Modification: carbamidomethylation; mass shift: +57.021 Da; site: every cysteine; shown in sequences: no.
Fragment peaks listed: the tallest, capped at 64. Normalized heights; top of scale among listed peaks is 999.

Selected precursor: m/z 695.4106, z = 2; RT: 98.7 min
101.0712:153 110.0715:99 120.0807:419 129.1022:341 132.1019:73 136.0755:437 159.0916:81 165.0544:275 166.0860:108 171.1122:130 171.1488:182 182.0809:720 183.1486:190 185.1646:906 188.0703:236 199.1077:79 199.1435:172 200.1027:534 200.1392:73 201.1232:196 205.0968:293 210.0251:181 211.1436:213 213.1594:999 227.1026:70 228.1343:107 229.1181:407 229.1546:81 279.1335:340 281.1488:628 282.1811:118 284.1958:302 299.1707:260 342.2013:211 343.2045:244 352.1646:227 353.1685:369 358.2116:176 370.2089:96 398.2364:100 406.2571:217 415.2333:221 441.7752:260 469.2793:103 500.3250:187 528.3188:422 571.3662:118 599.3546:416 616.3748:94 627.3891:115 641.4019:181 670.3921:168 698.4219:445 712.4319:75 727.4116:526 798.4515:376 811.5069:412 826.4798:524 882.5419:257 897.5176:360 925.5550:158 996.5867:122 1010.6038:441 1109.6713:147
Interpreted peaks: 182.0809: y1, 281.1488: y2, 213.1594: b2, 284.1958: b3, 641.4019: b6, 698.4219: b7, 811.5069: b8, 882.5419: b9, 1010.6038: b10, 1109.6713: b11, 185.1646: a2, 282.1811: internal IAP, 299.1707: internal AQV, 358.2116: internal PLF, 370.2089: internal GIAQ, 398.2364: internal AQVV, 415.2333: internal PLFG, 528.3188: internal PLFGI, 599.3546: internal PLFGIA, 101.0712: Imm-Q, 120.0807: Imm-F, 136.0755: Imm-Y
Peptide call: VIAPLFGIAQVVY (confidence 0.99)
Mods: none | Elemental formula: C69H108N14O16 | Calculated mass: 1388.8068 Da

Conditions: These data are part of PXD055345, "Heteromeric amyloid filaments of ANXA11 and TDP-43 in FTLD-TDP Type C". Taxon: Homo sapiens. Sample conditions: material: prefrontal cortex, sarkosyl-insoluble filament extract; clinical group: FTLD-TDP type C; extract: sarkosyl-insoluble, chymotrypsin digest; fraction: 4. The proteins underwent chymotrypsin digestion. Instrument = Q Exactive Plus; fragmentation = HCD.